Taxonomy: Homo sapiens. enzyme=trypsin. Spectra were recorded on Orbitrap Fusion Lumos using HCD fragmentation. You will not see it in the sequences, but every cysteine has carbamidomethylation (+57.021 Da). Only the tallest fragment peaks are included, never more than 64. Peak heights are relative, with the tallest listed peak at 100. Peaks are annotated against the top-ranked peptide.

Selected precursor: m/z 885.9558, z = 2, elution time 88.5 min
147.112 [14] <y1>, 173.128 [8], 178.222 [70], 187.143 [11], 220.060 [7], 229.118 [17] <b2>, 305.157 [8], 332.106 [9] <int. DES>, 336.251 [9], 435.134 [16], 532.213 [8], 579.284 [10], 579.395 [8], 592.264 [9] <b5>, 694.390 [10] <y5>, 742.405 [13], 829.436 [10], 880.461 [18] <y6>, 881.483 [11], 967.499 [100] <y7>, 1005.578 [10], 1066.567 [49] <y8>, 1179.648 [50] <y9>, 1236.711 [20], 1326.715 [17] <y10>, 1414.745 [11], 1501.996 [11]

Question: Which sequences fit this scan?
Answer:
1. LDESFLVSWTK[+114.0429]GFK (confidence 95%)

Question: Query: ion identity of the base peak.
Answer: Peak at m/z 967.499, assigned y7: the last 7 residues (SWTKGFK), charge 1+.

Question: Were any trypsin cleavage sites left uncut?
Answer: No site was missed.

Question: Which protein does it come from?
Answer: Hexokinase-2 (HK2, P52789), residues 163 to 176.

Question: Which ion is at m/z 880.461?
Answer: m/z 880.461: y6, the last 6 residues (WTKGFK), charge 1+.